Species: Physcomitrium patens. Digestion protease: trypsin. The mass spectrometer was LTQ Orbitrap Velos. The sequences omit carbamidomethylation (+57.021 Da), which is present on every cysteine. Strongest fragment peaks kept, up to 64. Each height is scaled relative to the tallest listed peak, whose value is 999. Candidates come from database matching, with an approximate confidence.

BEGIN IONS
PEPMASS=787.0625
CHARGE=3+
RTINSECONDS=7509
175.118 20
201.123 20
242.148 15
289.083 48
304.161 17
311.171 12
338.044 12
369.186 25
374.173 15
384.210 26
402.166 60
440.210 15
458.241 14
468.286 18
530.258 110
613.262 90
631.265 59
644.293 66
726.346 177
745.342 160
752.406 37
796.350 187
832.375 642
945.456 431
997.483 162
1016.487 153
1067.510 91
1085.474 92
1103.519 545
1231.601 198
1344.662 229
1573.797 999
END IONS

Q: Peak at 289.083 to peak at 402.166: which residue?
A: It works out to 113.083, which fits leucine or isoleucine (L/I) (residue mass 113.084).

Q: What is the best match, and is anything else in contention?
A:
1. [+42.0106]-MDLQTLATVLQSALSTNPEER - 99%

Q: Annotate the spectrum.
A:
832.375  y7
1103.519  y10
945.456  y8
1344.662  y12
1231.601  y11
726.346  b6-H2O
997.483  b9-H2O
745.342  y6
1016.487  y9
530.258  y4
613.262  b5-H2O
644.293  y5
402.166  b3
631.265  b5
289.083  b2
175.118  y1
201.123  int TV
304.161  y2
374.173  a3
242.148  int LQ

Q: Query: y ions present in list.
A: y1, y2, y4, y5, y6, y7, y8, y9, y10, y11 and y12.

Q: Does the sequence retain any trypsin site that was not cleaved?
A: Zero missed sites.